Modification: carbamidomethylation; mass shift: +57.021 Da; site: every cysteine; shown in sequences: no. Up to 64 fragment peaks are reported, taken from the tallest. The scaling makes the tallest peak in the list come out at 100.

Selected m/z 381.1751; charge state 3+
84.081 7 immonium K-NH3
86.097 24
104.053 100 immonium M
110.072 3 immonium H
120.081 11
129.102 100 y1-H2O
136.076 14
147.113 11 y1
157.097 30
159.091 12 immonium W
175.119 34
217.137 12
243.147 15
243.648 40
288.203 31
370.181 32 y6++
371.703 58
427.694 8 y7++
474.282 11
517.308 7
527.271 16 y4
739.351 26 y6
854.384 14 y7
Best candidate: MGVDPDHGWK [probable]
Molecular formula: C50H72N14O15S | Monoisotopic mass: 1140.5022 Da | Mass error: +1.1 ppm | Share of listed intensity explained: 53% | Backbone bonds with an ion: 4 of 9 | Protein: DNA topoisomerase 1 (topA, Q88KZ9) | Residues: 77-86 | Neutral mass: 1140.503 Da

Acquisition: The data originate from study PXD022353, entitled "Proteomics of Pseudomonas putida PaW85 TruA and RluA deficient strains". Species sampled: Pseudomonas putida KT2440. Sample details: strain: PaW85 (KT2440 isogenic); material: whole cells; genotype: truA deletion; medium: M9 glucose + casamino acids; time: mid-log phase. Digestion: trypsin. Run on LTQ Orbitrap XL.